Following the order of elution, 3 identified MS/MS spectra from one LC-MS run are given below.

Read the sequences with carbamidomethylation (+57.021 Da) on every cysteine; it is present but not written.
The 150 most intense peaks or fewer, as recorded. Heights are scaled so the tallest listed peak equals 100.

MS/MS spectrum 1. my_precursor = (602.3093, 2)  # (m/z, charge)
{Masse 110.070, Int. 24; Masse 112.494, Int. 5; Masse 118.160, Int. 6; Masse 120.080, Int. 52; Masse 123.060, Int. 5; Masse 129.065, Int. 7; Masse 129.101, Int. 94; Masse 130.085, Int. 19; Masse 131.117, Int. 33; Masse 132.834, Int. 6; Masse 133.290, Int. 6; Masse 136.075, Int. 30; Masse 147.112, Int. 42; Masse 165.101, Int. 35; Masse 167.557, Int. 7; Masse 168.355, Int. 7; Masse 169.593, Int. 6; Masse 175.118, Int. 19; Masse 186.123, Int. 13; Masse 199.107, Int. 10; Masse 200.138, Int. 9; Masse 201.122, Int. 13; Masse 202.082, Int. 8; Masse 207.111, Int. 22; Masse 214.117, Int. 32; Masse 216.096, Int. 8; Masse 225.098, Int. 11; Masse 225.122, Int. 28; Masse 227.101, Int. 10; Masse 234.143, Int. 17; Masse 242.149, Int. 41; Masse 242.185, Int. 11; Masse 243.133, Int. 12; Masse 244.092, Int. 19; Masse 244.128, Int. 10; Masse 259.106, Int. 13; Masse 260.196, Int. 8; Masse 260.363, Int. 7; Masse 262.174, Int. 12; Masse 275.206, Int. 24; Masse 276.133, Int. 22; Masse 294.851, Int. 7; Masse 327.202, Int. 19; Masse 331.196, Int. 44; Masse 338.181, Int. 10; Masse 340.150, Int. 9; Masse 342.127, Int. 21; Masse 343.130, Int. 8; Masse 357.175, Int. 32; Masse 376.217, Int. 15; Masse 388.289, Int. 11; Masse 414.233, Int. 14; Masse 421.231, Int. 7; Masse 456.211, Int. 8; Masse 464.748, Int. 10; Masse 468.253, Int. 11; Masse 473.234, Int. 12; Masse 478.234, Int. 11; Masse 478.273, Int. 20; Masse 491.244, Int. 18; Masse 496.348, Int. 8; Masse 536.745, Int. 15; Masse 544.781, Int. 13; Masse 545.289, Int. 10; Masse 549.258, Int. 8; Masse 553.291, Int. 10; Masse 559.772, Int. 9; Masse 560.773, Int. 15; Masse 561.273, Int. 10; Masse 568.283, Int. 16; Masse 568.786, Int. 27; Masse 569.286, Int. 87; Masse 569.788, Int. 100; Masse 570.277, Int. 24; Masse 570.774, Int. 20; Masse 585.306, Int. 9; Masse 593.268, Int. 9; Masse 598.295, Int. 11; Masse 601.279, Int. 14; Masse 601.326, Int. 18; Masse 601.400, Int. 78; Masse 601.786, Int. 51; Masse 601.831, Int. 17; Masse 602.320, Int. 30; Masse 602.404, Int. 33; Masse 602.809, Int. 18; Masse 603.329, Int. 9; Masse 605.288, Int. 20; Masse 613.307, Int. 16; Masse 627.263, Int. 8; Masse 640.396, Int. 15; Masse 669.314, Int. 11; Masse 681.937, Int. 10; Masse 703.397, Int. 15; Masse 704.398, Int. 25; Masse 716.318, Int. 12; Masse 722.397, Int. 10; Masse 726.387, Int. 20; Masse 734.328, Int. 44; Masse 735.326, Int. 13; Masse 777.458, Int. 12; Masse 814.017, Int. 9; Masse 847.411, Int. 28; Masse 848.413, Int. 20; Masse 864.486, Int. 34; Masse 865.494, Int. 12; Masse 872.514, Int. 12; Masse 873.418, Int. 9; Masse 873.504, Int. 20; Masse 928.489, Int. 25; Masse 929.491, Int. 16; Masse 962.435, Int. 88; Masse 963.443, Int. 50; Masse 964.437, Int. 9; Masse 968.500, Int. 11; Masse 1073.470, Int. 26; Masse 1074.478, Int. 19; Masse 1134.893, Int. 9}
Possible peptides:
1) FQSHLIM(ox)PSK - very high
Monoisotopic mass: 1202.6118 Da | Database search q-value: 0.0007 | Protein match: Esterase/lipase-like protein (Fjoh_0134, A5FNQ1) | Species: Flavobacterium johnsoniae
Labelled peaks:
| m/z | ion |
|---|---|
| 110.070 | imm. H |
| 120.080 | imm. F |
| 129.101 | y1-18 |
| 130.085 | y1-17 |
| 147.112 | y1 |
| 234.143 | y2 |
| 259.106 | b2-17 |
| 276.133 | b2 |
| 331.196 | y3 |
| 414.233 | y4-64 |
| 421.231 | y7^2 |
| 464.748 | y8^2 |
| 478.234 | y4 |
| 613.307 | b5 |
| 640.396 | y6-64 |
| 704.398 | y6 |
| 726.387 | b6 |
| 777.458 | y7-64 |
| 864.486 | y8-64 |
| 865.494 | y8-64 iso1 |
| 873.418 | b7 |
| 928.489 | y8 |
| 929.491 | y8 iso1 |

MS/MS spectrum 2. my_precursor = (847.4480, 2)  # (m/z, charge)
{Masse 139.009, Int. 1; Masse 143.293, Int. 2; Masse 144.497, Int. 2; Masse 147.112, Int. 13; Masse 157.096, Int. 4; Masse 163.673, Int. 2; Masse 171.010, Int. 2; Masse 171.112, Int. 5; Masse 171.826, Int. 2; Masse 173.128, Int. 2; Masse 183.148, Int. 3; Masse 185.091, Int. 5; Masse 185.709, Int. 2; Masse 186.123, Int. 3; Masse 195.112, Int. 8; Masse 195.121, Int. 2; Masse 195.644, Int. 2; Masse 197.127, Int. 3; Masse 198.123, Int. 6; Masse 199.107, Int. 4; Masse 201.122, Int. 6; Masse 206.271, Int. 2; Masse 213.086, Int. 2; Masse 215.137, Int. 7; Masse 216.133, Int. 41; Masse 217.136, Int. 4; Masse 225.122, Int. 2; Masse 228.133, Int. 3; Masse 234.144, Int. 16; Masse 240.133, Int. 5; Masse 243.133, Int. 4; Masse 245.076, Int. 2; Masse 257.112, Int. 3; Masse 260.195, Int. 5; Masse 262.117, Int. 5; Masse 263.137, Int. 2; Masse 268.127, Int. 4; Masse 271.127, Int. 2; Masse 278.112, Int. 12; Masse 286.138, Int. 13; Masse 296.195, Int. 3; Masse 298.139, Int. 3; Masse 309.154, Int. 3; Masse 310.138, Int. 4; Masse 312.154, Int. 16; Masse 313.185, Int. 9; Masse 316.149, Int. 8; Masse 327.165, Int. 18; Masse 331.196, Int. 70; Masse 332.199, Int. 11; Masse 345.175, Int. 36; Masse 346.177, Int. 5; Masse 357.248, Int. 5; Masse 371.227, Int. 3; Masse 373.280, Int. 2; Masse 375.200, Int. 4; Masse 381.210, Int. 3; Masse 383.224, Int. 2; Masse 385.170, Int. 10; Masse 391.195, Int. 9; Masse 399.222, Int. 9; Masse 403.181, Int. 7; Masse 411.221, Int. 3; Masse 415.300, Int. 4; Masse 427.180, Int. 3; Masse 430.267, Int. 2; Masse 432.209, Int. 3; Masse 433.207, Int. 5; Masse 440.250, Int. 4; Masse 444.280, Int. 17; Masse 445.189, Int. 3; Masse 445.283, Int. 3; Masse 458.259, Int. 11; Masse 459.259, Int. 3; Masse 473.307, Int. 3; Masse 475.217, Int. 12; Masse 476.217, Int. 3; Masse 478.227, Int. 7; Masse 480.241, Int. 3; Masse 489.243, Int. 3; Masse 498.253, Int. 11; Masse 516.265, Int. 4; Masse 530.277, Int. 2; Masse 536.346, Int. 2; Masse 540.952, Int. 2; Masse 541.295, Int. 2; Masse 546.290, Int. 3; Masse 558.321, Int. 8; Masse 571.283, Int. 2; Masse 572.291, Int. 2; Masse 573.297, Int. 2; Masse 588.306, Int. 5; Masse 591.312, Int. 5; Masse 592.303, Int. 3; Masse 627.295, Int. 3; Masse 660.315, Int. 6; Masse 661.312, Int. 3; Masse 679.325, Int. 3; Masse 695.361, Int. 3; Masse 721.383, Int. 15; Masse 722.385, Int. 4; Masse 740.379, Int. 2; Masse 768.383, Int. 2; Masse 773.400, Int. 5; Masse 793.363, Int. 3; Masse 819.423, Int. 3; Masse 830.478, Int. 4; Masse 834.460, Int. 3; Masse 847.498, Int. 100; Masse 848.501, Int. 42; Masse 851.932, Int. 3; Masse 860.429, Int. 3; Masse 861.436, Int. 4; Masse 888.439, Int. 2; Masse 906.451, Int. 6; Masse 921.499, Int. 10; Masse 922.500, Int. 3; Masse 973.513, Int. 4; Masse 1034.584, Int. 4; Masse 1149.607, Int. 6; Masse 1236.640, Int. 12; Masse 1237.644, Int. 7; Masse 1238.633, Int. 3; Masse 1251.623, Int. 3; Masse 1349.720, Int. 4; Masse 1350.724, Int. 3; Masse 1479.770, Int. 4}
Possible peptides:
1) SKEISDLSIYNLPSK - very high
Monoisotopic mass: 1692.8934 Da | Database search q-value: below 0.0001 | Protein match: Electron transport protein SCO1/SenC (Fjoh_2416, A5FH72) | Species: Flavobacterium johnsoniae
Labelled peaks:
| m/z | ion |
|---|---|
| 147.112 | y1 |
| 157.096 | internal PS-28 |
| 173.128 | internal IS-28 |
| 185.091 | internal PS |
| 198.123 | b2-18 |
| 199.107 | b2-17 |
| 201.122 | internal IS |
| 215.137 | internal EI-28 |
| 216.133 | b2 |
| 217.136 | b2 iso1 |
| 225.122 | internal EI-18 |
| 228.133 | internal NL |
| 234.144 | y2 |
| 243.133 | internal EI |
| 278.112 | internal YN |
| 298.139 | internal ISD-18 |
| 313.185 | y3-18 |
| 316.149 | internal ISD |
| 327.165 | b3-18 |
| 331.196 | y3 |
| 332.199 | y3 iso1 |
| 345.175 | b3 |
| 346.177 | b3 iso1 |
| 371.227 | internal KEI |
| 391.195 | internal IYN |
| 403.181 | internal SDLS |
| 440.250 | b4-18 |
| 444.280 | y4 |
| 445.189 | internal EISD |
| 445.283 | y4 iso1 |
| 458.259 | b4 |
| 459.259 | b4 iso1 |
| 478.227 | internal SIYN |
| 541.295 | y5-17 |
| 558.321 | y5 |
| 660.315 | b6 |
| 661.312 | b6 iso1 |
| 721.383 | y6 |
| 722.385 | y6 iso1 |
| 773.400 | b7 |
| 834.460 | y7 |
| 860.429 | b8 |
| 921.499 | y8 |
| 922.500 | y8 iso1 |
| 973.513 | b9 |
| 1034.584 | y9 |
| 1149.607 | y10 |
| 1236.640 | y11 |
| 1237.644 | y11 iso1 |
| 1349.720 | y12 |
| 1350.724 | y12 iso1 |

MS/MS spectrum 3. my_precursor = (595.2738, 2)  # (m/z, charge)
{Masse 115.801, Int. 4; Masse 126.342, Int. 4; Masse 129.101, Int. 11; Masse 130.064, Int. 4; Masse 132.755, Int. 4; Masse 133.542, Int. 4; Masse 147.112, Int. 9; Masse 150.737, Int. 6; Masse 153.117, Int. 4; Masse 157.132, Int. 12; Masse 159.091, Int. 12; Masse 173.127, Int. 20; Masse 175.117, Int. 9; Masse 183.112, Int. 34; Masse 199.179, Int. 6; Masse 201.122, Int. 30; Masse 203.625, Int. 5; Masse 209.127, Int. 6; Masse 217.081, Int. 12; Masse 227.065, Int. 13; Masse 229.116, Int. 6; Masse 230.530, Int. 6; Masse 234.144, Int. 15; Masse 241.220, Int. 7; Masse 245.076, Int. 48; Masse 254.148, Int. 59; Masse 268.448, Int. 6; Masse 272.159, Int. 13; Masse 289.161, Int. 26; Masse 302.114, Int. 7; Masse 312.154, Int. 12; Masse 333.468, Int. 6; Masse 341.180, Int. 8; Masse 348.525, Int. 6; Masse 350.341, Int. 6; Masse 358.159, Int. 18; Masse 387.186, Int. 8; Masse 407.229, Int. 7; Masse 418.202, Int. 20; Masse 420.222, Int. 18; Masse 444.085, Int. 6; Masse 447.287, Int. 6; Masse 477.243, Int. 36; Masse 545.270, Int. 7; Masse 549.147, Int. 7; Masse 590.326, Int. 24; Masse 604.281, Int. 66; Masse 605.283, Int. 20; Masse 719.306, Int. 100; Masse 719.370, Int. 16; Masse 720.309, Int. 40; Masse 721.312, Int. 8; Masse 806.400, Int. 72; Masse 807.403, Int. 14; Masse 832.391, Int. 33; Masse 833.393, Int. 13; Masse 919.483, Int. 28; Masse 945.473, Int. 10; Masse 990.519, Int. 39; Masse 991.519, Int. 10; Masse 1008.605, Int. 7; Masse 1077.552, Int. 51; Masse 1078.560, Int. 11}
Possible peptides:
1) EDLIDWENR - very high
Monoisotopic mass: 1188.5411 Da | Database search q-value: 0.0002 | Protein match: DNA ligase (ligA, A5FE87) | Species: Flavobacterium johnsoniae
Labelled peaks:
| m/z | ion |
|---|---|
| 159.091 | imm. W |
| 175.117 | y1 |
| 217.081 | a2 |
| 227.065 | b2-18 |
| 245.076 | b2 |
| 289.161 | y2 |
| 358.159 | b3 |
| 418.202 | y3 |
| 604.281 | y4 |
| 605.283 | y4 iso1 |
| 719.306 | y5 |
| 720.309 | y5 iso1 |
| 721.312 | y5 iso2 |
| 832.391 | y6 |
| 833.393 | y6 iso1 |
| 945.473 | y7 |
Probable second peptide in the scan: ISALSEIGWSK (2+), giving y1 147.112, b2 201.122, y2 234.144, b3 272.159, y3 420.222, y4 477.243, y5 590.326, y6 719.370, y7 806.400, y8 919.483, y9 990.519, y10 1077.552

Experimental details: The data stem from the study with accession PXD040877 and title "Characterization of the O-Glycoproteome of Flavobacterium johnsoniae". The sample is from Flavobacterium johnsoniae UW101. Recorded for this sample: strain: UW101; material: soluble fraction; extract: SDS-PAGE gel bands, trypsin digest. Proteins were cut into peptides with trypsin. Instrument | Orbitrap Fusion Lumos.